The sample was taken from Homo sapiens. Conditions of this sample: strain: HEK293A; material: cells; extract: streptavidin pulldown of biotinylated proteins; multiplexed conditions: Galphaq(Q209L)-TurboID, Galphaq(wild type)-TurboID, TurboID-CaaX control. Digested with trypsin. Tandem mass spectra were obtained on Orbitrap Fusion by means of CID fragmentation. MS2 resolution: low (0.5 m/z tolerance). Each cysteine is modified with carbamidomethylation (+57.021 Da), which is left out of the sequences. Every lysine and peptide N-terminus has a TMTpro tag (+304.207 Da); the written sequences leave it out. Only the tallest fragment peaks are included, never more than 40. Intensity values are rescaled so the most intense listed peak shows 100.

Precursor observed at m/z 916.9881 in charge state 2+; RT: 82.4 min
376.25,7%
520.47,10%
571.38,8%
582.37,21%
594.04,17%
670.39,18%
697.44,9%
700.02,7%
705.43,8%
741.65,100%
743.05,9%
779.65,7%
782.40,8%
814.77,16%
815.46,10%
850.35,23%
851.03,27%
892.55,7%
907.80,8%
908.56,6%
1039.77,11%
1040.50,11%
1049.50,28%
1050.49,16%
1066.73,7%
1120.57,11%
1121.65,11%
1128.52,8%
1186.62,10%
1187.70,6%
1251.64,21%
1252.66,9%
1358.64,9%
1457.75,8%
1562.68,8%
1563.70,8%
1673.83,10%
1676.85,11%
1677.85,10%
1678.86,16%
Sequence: AVTESSEQDMK
Probability correct: 0.99
Alternative assignments: none found
Elemental formula: C64[13C]14H131N15[15N]4O28S; Cleavages seen: 5 of 10; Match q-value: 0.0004; Protein match: EH domain-binding protein 1 (EHBP1, Q8NDI1); Neutral mass: 1831.962 Da; Order not shown by the fragments: T3-E4, S5-Q8, M10-K11
Peak annotations:
1251.64  b9
582.37  y2
1252.66  b9 iso1
1358.64  y9
697.44  y3
1128.52  y7
705.43  b4
907.80  p-18^2+
1457.75  y10
376.25  b1